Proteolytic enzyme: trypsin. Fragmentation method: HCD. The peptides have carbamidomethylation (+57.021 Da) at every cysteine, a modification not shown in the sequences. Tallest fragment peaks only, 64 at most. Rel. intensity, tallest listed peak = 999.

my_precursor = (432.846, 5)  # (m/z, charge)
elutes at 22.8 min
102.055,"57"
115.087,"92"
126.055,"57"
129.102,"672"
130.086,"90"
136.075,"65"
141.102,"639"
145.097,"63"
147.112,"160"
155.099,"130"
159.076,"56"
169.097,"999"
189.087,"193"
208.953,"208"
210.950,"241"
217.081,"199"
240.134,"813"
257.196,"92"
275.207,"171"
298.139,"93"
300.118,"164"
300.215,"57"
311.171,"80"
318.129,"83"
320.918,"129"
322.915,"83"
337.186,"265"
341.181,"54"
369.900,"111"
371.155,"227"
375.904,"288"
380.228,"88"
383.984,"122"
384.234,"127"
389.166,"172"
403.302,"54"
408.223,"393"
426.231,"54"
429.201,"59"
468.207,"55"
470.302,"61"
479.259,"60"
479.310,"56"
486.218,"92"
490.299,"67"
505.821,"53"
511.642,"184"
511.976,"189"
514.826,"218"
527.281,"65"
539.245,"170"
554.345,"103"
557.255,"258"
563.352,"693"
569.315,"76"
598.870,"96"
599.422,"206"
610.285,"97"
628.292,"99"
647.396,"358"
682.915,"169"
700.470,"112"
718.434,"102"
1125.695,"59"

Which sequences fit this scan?
SETAPAAPAAPAPAEKTPVKKK (secure, 99%)

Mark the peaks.
169.097 [int AP], 240.134 [int APA], 563.352 [y_10²⁺], 129.102 [y_1-H2O], 141.102 [int AP-CO], 408.223 [int PAAPA], 647.396 [y_12²⁺], 375.904 [y_10³⁺], 337.186 [int PAAP], 557.255 [b_6], 371.155 [b_4-H2O], 514.826 [y_9²⁺], 599.422 [y_5], 217.081 [b_2], 189.087 [a_2], 511.976 [y_15³⁺ M+1], 511.642 [y_15³⁺], 389.166 [b_4], 275.207 [y_2], 539.245 [b_6-H2O], 682.915 [y_13²⁺], 300.118 [b_3-H2O], 147.112 [y_1], 700.470 [y_6], 554.345 [y_10-H2O²⁺], 718.434 [y_14²⁺], 628.292 [b_7], 610.285 [b_7-H2O], 598.870 [y_11²⁺], 298.139 [int PAE], 486.218 [b_5], 257.196 [y_2-H2O], 130.086 [y_1-NH3], 318.129 [b_3], 311.171 [int APAA], 527.281 [int PAEKT], 470.302 [y_8-H2O²⁺], 479.259 [int PAAPAA], 1125.695 [y_10], 102.055 [imm(E)], 300.215 [y_5²⁺], 479.310 [y_8²⁺], 468.207 [b_5-H2O], 403.302 [y_3], 341.181 [int TAPA], 426.231 [int PAEK], 505.821 [y_9-H2O²⁺]

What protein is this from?
Histone H1.4 (H1-4, P10412), residues 2 to 23.